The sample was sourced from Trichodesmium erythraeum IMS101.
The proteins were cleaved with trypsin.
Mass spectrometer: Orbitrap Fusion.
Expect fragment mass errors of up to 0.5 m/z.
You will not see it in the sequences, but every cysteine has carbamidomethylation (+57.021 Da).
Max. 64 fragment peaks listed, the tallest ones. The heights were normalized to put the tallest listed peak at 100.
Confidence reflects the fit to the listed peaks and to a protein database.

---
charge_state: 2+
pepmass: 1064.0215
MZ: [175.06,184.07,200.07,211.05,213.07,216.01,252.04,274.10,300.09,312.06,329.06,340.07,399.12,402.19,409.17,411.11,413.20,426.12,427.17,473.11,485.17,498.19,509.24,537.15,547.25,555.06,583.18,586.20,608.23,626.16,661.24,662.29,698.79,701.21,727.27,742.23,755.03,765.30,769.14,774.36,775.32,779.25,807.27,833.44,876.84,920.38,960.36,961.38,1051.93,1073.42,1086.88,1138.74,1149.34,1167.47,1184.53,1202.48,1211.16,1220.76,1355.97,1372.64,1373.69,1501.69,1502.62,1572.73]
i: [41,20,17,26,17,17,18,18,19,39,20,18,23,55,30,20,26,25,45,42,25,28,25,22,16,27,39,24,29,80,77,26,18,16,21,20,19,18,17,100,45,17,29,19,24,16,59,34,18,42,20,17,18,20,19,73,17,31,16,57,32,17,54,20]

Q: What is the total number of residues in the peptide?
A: Residues: 19.

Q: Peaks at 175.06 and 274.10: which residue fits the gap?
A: The peaks are 99.04 apart, matching valine (V) with residue mass 99.07.

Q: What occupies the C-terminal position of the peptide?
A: R, that is, arginine.

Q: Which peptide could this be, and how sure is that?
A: [Gln->pyro-Glu]-QDISQAEGLELWLSGDQVR
Estimated confidence: 0.99
Other candidates: n/a

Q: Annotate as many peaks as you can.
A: 175.06 is y1 | 274.10 is y2 | 312.06 is a3 | 340.07 is b3 | 399.12 is a4 | 402.19 is y3 | 409.17 is b4-H2O | 427.17 is b4 | 537.15 is b5-H2O | 555.06 is b5 | 608.23 is b6-H2O | 626.16 is b6 | 661.24 is y6 | 662.29 is y6 M+1 | 727.27 is a7 | 774.36 is y7 | 775.32 is y7 M+1 | 960.36 is y8 | 961.38 is y8 M+1 | 1073.42 is y9 | 1167.47 is b11 | 1184.53 is y10-H2O | 1202.48 is y10 | 1372.64 is y12 | 1373.69 is y12 M+1 | 1501.69 is y13 | 1572.73 is y14

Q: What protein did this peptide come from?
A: Aspartate-semialdehyde dehydrogenase (asd, Q118P3), residues 300 to 318.